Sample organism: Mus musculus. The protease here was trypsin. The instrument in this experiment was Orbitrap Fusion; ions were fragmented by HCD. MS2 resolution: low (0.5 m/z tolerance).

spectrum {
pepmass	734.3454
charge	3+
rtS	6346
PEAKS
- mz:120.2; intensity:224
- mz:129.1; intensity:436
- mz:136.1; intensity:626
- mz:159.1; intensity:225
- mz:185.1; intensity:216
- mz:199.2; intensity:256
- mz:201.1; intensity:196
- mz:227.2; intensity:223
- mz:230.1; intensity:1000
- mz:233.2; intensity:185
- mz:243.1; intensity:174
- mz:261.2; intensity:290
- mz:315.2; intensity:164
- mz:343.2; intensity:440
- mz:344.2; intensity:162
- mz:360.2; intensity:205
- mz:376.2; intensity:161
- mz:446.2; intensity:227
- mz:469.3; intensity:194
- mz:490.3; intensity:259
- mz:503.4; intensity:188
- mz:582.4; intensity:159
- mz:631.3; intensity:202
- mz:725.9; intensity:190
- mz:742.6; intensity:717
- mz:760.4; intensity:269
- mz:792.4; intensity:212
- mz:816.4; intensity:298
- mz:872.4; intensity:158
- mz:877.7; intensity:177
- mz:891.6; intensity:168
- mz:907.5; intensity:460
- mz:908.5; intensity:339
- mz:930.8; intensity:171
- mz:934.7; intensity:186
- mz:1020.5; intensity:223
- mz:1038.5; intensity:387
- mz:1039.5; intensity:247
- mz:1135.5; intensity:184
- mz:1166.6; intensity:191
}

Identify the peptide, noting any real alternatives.
1. DNIFIDPGYQMFEQELNK (99%)

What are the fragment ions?
261.2 = y2, 503.4 = y4, 631.3 = y5, 760.4 = y6, 907.5 = y7, 1038.5 = y8, 1166.6 = y9, 742.6 = y12^2, 230.1 = b2, 343.2 = b3, 490.3 = b4, 872.4 = b8, 582.4 = b10^2, 129.1 = y1-H2O, 1020.5 = y8-H2O, 315.2 = a3, 243.1 = y2-H2O or y4-H2O^2, 120.2 = immonium F, 136.1 = immonium Y, 908.5 = y7+i, 1039.5 = y8+i

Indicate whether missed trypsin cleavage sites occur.
Zero.

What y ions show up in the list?
y2, y4, y5, y6, y7, y8, y9 and y12.

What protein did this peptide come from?
Zinc finger MYM-type protein 2 (Zmym2, Q9CU65), residues 1159 to 1176.

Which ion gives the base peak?
m/z: 230.1 | Ion: b2 | Description: the first 2 residues (DN), charge 1+